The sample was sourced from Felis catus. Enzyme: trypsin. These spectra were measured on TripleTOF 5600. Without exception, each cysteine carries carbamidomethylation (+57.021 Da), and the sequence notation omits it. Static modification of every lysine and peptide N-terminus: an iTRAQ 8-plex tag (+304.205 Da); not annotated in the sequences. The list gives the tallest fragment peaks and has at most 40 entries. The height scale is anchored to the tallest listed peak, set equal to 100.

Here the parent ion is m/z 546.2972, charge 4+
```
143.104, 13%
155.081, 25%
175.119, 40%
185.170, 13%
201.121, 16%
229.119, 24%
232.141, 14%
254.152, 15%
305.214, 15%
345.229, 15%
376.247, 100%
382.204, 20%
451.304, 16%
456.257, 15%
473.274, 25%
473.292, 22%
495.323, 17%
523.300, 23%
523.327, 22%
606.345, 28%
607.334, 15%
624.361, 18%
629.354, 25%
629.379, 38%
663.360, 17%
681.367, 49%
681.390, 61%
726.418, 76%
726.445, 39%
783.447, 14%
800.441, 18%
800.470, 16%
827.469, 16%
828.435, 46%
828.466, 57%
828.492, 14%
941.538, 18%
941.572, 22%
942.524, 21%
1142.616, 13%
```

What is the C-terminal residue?
Arginine, R.

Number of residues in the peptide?
Peptide length = 18 residues.

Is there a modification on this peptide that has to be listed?
The answer is no.

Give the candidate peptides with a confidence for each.
AFTGFIVEADTPGVQIGR [0.99]

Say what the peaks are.
376.247 b1 | 726.418 y7 | 681.390 b4 | 828.466 b5 | 175.119 y1 | 629.379 y6 | 606.345 b3-H2O | 155.081 PG internal | 473.274 y4 | 229.119 VE internal | 523.327 b2 | 624.361 b3 | 941.538 b6 | 495.323 a2 | 201.121 VE-CO internal | 827.469 y8 | 345.229 y3 | 305.214 tag ion | 456.257 y4-NH3 | 254.152 PGV internal | 232.141 y2

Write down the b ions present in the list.
b1, b2, b3, b4, b5 and b6.

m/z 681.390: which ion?
What appears at m/z 681.390 is b4, namely the first 4 residues (AFTG), charge 1+.